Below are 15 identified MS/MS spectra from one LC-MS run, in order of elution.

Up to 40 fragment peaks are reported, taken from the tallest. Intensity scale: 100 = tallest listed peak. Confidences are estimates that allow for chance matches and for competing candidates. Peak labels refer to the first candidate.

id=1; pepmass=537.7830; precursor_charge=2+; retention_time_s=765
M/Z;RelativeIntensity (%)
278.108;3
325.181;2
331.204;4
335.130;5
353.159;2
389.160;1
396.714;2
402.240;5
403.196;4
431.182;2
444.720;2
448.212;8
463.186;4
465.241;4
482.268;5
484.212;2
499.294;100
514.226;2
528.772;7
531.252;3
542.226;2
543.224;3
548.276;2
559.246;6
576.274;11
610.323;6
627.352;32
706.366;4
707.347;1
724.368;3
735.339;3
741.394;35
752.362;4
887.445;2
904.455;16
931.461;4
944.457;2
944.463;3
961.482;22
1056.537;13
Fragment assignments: 325.181 = PAGV internal, 331.204 = y3, 335.130 = GYN internal, 402.240 = y4, 431.182 = b4-NH3, 448.212 = b4, 463.186 = GYNQ internal, 482.268 = y5-NH3, 499.294 = y5, 528.772 = p-H2O²⁺, 548.276 = a5, 559.246 = b5-NH3, 576.274 = b5, 610.323 = y6-NH3, 627.352 = y6, 724.368 = y7-NH3, 741.394 = y7, 887.445 = y8-NH3, 904.455 = y8, 944.457 = y9-NH3, 961.482 = y9
Suggested sequence: IGYNQPAGVR
How sure: high
Close rivals: none found
Chemical formula: C47H75N15O14; Theoretical neutral mass: 1073.5618 Da; Intensity explained: 82%; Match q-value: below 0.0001

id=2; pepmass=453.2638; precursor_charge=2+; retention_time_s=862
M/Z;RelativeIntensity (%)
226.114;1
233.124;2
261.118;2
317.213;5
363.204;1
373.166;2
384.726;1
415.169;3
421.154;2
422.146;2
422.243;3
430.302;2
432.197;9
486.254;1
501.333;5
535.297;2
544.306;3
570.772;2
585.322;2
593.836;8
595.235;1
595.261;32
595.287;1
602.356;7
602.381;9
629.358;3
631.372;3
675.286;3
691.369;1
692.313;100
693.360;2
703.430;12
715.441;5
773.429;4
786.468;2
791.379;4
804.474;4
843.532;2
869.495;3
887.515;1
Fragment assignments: 317.213 = y3, 430.302 = y4, 501.333 = y5, 602.381 = y6, 703.430 = y7, 786.468 = y8-H2O, 804.474 = y8
Suggested sequence: TTTTALLGK
How sure: fairly high
Close rivals: none found
Chemical formula: C39H72N10O14; Theoretical neutral mass: 904.5229 Da; Intensity explained: 15%; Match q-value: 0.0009

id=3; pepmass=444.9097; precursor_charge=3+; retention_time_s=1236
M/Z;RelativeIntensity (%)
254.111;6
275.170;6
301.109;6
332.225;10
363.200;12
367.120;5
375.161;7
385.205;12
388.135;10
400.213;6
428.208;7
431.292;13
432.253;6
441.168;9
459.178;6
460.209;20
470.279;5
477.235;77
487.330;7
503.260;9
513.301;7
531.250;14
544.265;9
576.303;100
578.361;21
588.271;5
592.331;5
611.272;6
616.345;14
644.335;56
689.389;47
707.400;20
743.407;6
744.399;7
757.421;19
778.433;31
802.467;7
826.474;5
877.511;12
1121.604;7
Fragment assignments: 363.200 = y3, 375.161 = b3, 385.205 = DGVI internal, 400.213 = KDGV internal, 460.209 = y4-NH3, 477.235 = y4, 503.260 = a5, 531.250 = b5, 576.303 = y5, 592.331 = y11-H2O²⁺, 616.345 = a6, 644.335 = b6, 689.389 = y6, 757.421 = b7, 802.467 = y7
Suggested sequence: MKDGVILVNTSR
How sure: fairly high
Close rivals: none found
Chemical formula: C56H101N17O18S; Theoretical neutral mass: 1331.7231 Da; Intensity explained: 63%; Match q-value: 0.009

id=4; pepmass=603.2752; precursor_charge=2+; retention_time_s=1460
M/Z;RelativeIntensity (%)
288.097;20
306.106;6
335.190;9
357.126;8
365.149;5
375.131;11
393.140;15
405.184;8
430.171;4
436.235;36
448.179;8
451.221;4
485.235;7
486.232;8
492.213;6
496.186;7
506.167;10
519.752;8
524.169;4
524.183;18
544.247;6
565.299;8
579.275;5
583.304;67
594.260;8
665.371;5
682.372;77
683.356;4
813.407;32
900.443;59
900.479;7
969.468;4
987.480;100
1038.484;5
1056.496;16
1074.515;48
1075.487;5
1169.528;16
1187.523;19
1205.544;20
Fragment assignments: 288.097 = b3-H2O, 306.106 = b3, 335.190 = y3, 365.149 = a4, 375.131 = b4-H2O, 393.140 = b4, 436.235 = y4, 485.235 = y9-H2O²⁺, 496.186 = a5, 506.167 = b5-H2O, 524.183 = b5, 565.299 = y5-H2O, 583.304 = y5, 594.260 = p-H2O²⁺, 682.372 = y6, 813.407 = y7, 900.443 = y8, 969.468 = y9-H2O, 987.480 = y9, 1056.496 = y10-H2O, 1074.515 = y10, 1205.544 = p
Suggested sequence: MSSSMVFTTSK
How sure: high
Close rivals: none found
Chemical formula: C50H84N12O18S2; Theoretical neutral mass: 1204.5468 Da; Intensity explained: 82%; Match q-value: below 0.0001; Protein match: Meprin A subunit alpha (MEP1A, Q16819); Position in protein: 521-531; Protein's organism: Homo sapiens

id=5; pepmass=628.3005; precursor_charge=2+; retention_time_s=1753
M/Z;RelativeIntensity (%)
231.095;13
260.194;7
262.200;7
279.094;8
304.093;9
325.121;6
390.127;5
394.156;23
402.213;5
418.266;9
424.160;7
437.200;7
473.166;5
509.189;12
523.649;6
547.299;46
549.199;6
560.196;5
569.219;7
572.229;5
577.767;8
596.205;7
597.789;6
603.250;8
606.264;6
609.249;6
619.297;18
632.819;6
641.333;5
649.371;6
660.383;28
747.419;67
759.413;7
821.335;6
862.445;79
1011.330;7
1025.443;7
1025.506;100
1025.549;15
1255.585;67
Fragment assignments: 231.095 = b2, 260.194 = y2, 279.094 = YD internal, 394.156 = b3, 418.266 = y4, 509.189 = b4, 547.299 = y5, 577.767 = y10²⁺, 596.205 = b5, 619.297 = p-H2O²⁺, 660.383 = y6, 747.419 = y7, 862.445 = y8, 1025.506 = y9, 1255.585 = p
Suggested sequence: TEYDSIEGTIK
How sure: high
Close rivals: none found
Chemical formula: C54H86N12O22; Theoretical neutral mass: 1254.5980 Da; Intensity explained: 75%; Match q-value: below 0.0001

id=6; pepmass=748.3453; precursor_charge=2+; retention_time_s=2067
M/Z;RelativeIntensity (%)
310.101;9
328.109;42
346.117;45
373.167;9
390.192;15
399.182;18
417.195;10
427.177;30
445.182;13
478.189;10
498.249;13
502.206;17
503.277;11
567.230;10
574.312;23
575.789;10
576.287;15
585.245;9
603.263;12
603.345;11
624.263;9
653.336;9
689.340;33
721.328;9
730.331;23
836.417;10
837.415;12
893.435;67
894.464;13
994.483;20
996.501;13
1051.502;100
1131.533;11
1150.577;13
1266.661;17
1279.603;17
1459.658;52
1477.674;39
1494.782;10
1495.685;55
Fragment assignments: 328.109 = b3-H2O, 373.167 = y3-NH3, 390.192 = y3, 427.177 = b4-H2O, 502.206 = b5, 503.277 = y4, 574.312 = y5, 575.789 = y11²⁺, 585.245 = b6-H2O, 603.263 = b6, 689.340 = y6, 836.417 = y7, 893.435 = y8, 994.483 = y9, 1051.502 = y10, 1150.577 = y11, 1279.603 = y12, 1495.685 = p
Suggested sequence: ESEVGTGFDALNEK
How sure: high
Close rivals: none found
Chemical formula: C63H98N16O26; Theoretical neutral mass: 1494.6838 Da; Intensity explained: 57%; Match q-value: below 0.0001

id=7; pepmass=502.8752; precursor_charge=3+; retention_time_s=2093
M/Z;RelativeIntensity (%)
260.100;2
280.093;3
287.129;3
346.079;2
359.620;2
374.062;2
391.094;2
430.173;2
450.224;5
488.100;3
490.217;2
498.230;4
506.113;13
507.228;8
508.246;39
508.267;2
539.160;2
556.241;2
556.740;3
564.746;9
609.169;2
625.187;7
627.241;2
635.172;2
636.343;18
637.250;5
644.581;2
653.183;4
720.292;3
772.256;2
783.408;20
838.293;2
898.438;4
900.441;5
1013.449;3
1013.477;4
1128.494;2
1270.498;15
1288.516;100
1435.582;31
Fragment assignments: 287.129 = y2-NH3, 430.173 = y10³⁺, 498.230 = y8-H2O²⁺, 506.113 = C(cam)DDD internal, 507.228 = y8²⁺, 508.246 = y4, 556.241 = y9-NH3²⁺, 564.746 = y9²⁺, 636.343 = y5, 783.408 = y6, 898.438 = y7, 1013.449 = y8, 1128.494 = y9, 1270.498 = y10-H2O, 1288.516 = y10, 1435.582 = y11
Suggested sequence: AFC(cam)DDDFKGFER
How sure: high
Close rivals: none found
Chemical formula: C66H91N17O22S; Theoretical neutral mass: 1505.6245 Da; Intensity explained: 79%; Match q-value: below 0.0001

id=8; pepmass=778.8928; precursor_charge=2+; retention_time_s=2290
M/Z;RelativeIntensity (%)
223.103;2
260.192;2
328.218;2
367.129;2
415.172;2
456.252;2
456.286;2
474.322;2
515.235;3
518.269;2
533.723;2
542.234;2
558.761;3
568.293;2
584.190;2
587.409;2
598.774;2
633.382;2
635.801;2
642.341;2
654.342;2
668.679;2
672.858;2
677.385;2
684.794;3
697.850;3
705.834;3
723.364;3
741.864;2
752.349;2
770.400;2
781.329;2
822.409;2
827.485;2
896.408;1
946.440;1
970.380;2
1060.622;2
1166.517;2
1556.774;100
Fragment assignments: 223.103 = a2, 260.192 = y2, 474.322 = y4, 533.723 = b9-NH3²⁺, 542.234 = b9²⁺, 584.190 = b5, 587.409 = y5, 598.774 = b10²⁺, 705.834 = b12²⁺, 827.485 = y7-H2O, 970.380 = b8, 1060.622 = y9, 1556.774 = p
Suggested sequence: YSDMSKEELLTLK
How sure: fairly high
Close rivals: none found
Chemical formula: C68H113N15O24S; Theoretical neutral mass: 1555.7804 Da; Intensity explained: 70%; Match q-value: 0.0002

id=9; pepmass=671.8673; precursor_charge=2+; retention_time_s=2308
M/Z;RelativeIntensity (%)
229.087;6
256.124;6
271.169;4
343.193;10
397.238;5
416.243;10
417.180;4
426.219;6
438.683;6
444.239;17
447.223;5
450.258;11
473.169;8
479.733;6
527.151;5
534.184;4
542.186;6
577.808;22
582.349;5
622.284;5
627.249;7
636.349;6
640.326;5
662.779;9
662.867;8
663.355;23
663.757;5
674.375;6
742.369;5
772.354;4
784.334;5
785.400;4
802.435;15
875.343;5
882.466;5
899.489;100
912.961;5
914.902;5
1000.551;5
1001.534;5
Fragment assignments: 271.169 = y2-NH3, 343.193 = b4, 444.239 = b5, 450.258 = y8²⁺, 577.808 = y11-H2O²⁺, 662.867 = p-H2O²⁺, 663.355 = p-NH3²⁺, 674.375 = y6, 785.400 = y7-NH3, 802.435 = y7, 882.466 = y8-NH3, 899.489 = y8, 1000.551 = y9
Suggested sequence: GITATPQGTDLLR
How sure: fairly high
Close rivals: none found
Chemical formula: C57H99N17O20; Theoretical neutral mass: 1341.7252 Da; Intensity explained: 60%; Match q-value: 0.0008

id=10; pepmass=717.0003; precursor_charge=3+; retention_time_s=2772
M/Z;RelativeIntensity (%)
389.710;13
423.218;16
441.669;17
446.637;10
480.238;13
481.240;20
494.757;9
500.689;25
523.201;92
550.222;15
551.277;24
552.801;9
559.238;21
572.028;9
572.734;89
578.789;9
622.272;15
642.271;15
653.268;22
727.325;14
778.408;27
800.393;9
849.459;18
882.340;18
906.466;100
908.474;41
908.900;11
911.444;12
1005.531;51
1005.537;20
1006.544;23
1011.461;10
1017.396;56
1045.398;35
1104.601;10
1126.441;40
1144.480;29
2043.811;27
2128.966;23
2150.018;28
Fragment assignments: 389.710 = y7²⁺, 423.218 = y3, 441.669 = b7²⁺, 480.238 = y4, 494.757 = y10-NH3²⁺, 523.201 = b8²⁺, 551.277 = y5, 552.801 = y11²⁺, 572.734 = b9²⁺, 622.272 = b10²⁺, 642.271 = b11-NH3²⁺, 653.268 = b5, 778.408 = y7, 849.459 = y8, 882.340 = b7, 906.466 = y9, 1005.537 = y10, 1006.544 = y10 isotope, 1045.398 = b8, 1104.601 = y11, 1126.441 = b9-H2O, 1144.480 = b9
Suggested sequence: RYGM(ox)EDNYVVGANIAGFEK
How sure: high
Close rivals: none found
Chemical formula: C94H141N25O31S; Theoretical neutral mass: 2147.9946 Da; Intensity explained: 63%; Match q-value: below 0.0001

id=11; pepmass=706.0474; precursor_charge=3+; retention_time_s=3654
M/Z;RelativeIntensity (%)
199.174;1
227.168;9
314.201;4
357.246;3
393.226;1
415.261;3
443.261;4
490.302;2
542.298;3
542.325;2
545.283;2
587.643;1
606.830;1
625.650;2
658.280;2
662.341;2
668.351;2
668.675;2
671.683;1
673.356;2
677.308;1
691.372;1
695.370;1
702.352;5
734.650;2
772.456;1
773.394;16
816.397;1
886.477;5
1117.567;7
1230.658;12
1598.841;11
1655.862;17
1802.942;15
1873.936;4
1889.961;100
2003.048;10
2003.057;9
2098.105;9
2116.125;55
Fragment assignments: 357.246 = y3, 443.261 = b4-H2O, 542.298 = b10²⁺, 542.325 = y5, 606.830 = b11-H2O²⁺, 668.351 = y18³⁺, 673.356 = y12²⁺, 702.352 = y6, 773.394 = y7, 886.477 = y8, 1230.658 = b11, 1598.841 = y14, 1655.862 = y15, 1802.942 = y16, 1889.961 = y17, 2003.057 = y18, 2116.125 = p
Suggested sequence: IISFGPRPTNFLAC(cam)NAPIK
How sure: high
Close rivals: none found
Chemical formula: C97H154N26O25S; Theoretical neutral mass: 2115.1299 Da; Intensity explained: 79%; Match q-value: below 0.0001

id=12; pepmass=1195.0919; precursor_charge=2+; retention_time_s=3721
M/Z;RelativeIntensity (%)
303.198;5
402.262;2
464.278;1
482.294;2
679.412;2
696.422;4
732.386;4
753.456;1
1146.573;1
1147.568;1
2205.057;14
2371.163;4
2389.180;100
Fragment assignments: 303.198 = y3, 464.278 = b5-H2O, 482.294 = b5, 696.422 = b7, 732.386 = y7, 753.456 = b8, 1146.573 = y12, 1147.568 = y12 isotope, 2205.057 = y22, 2389.180 = p
Suggested sequence: LAPSLTLGC(cam)GSWGGNSVSENVGVK
How sure: fairly high
Close rivals: none found
Chemical formula: C102H165N29O35S; Theoretical neutral mass: 2388.1744 Da; Intensity explained: 95%; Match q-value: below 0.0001

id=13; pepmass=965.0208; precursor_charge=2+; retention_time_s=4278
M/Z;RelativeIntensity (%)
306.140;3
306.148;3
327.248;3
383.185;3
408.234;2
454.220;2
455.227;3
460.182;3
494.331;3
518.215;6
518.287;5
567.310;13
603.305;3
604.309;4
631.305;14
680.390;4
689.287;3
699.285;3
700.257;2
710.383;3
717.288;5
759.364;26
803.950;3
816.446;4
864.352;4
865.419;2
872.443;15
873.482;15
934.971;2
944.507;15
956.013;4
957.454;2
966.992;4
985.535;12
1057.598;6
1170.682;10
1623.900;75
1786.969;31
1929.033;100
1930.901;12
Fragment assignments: 306.148 = b3, 518.215 = b5, 518.287 = y6, 567.310 = PDLQI internal, 631.305 = b6, 680.390 = PDLQII internal, 759.364 = b7, 803.950 = y17-NH3²⁺, 816.446 = y9, 872.443 = b8, 873.482 = y10, 944.507 = y11, 956.013 = p-H2O²⁺, 985.535 = b9, 1057.598 = y12, 1170.682 = y13, 1623.900 = y17, 1786.969 = y18, 1929.033 = p
Suggested sequence: AAYPDLQIIAGNIATGAAAK
How sure: high
Close rivals: none found
Chemical formula: C86H141N23O27; Theoretical neutral mass: 1928.0367 Da; Intensity explained: 83%; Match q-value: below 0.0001

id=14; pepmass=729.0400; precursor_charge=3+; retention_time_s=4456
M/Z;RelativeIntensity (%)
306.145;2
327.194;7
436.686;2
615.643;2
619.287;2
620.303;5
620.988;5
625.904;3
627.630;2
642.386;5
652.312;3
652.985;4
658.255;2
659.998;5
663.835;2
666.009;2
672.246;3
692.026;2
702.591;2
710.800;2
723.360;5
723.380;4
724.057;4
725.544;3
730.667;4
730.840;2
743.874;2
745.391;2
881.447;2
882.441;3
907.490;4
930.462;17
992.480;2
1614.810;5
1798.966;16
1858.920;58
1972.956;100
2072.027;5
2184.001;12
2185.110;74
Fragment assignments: 723.360 = p-NH3³⁺, 881.447 = y14²⁺, 907.490 = y7, 1614.810 = y13, 1858.920 = y15, 1972.956 = y16, 2072.027 = y17, 2185.110 = p
Suggested sequence: LVNPFENNNHVLWQFVSK
How sure: fairly high
Close rivals: none found
Chemical formula: C102H149N27O27; Theoretical neutral mass: 2184.1116 Da; Intensity explained: 65%; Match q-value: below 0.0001

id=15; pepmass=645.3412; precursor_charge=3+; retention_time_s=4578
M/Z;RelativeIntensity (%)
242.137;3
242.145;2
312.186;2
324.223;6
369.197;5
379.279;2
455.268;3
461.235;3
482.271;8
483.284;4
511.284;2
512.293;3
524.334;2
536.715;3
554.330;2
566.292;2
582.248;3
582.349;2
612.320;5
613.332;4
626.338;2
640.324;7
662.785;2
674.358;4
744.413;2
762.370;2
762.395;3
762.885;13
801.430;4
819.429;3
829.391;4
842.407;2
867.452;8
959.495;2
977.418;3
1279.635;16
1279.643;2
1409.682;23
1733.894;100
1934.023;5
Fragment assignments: 369.197 = y3, 455.268 = PLLM internal, 524.334 = b5, 612.320 = y16³⁺, 640.324 = y11²⁺, 744.413 = y6, 762.395 = y13²⁺, 801.430 = y7, 867.452 = y15²⁺, 1279.643 = y11, 1733.894 = y15, 1934.023 = p
Suggested sequence: VTPLLMYSDLGYVIHGR
How sure: fairly high
Close rivals: none found
Chemical formula: C89H140N22O24S; Theoretical neutral mass: 1933.0132 Da; Intensity explained: 53%; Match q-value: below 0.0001; Protein match: Ectonucleotide pyrophosphatase/phosphodiesterase family member 7 (ENPP7, Q6UWV6); Position in protein: 327-343; Protein's organism: Homo sapiens

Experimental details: The sample was digested using trypsin.